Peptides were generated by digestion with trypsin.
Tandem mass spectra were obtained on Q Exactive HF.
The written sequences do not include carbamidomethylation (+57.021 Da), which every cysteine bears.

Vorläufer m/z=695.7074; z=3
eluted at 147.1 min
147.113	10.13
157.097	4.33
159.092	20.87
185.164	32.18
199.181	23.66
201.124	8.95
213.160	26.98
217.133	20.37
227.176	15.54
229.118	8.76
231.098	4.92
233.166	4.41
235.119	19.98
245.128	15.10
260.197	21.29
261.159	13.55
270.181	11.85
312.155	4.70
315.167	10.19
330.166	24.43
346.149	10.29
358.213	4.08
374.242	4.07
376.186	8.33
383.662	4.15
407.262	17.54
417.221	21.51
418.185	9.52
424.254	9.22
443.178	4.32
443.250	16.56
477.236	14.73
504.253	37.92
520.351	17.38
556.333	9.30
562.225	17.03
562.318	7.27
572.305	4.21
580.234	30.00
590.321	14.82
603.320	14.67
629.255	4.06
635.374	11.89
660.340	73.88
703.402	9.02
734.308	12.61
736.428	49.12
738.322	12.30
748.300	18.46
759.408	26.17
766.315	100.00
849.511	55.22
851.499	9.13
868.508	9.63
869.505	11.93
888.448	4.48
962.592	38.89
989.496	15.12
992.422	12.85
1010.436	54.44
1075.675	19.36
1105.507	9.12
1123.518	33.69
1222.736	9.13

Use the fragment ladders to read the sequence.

The precursor ion (m/z 695.7074, charge 3+) has a neutral mass of 2084.100 Da.

y series (read from the C-terminus; start 19.018, water plus a proton):
y1 147.113: +128.095 = K
y2 260.197: +113.084 = L/I
y3 407.262: +147.065 = F
y4 520.351: +113.089 = L/I
y5 635.374: +115.023 = D
y6 736.428: +101.054 = T
y7 849.511: +113.083 = L/I
y8 962.592: +113.081 = L/I
y9 1075.675: +113.083 = L/I
y10 1222.736: +147.061 = F
From the final y ion to the whole peptide (MH+): 862.37 = residues left unassigned

b series from the N-terminal end, starting value H+ (1.007):
b2 235.119: +234.112 = a gap, perhaps A + Y, or F + S, or H + P
b ion 580.234: +345.115 = residues left unassigned
b ion 766.315: +186.081 = W
b ion 1010.436: +244.121 = a gap, perhaps F + P, or L/I + M
b ion 1123.518: +113.082 = L/I

The complement of y 1222.736 lies 97.06 from b 766.315: P

So far the sequence reads (234.112 Da)(345.115 Da)WPFLLLTDLFLK, with masses in place of the unread parts. Each L may be isoleucine.

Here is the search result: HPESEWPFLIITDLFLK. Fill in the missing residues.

- HP: calculated 234.112, observed 234.112
- ESE: calculated 345.117, observed 345.115
Calculated mass 2084.098 Da; observed 2084.100 Da.

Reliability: near certain, 99%
Peak identities: 766.315 b6; 849.511 y7; 1010.436 b8; 736.428 y6; 962.592 y8; 1123.518 b9; 580.234 b5; 330.166 internal ITD; 199.181 internal LI-CO; 260.197 y2; 159.092 immonium W; 217.133 internal PF-CO; 235.119 b2; 1075.675 y9; 748.300 b6-H2O; 407.262 y3; 520.351 y4; 562.225 b5-H2O; 443.250 internal IITD; 227.176 internal LI; 245.128 internal PF; 477.236 internal TDLF; 261.159 internal FL; 992.422 b8-H2O; 738.322 a6; 635.374 y5; 346.149 b3-H2O; 147.113 y1; 1222.736 y10; 1105.507 b9-H2O; 201.124 internal DL-CO; 229.118 internal DL; 376.186 internal DLF; 312.155 internal ITD-H2O; 233.166 internal FL-CO; 443.178 internal PESE; 383.662 b6(2+); 358.213 internal PFL; 374.242 internal FLI; 629.255 internal PESEW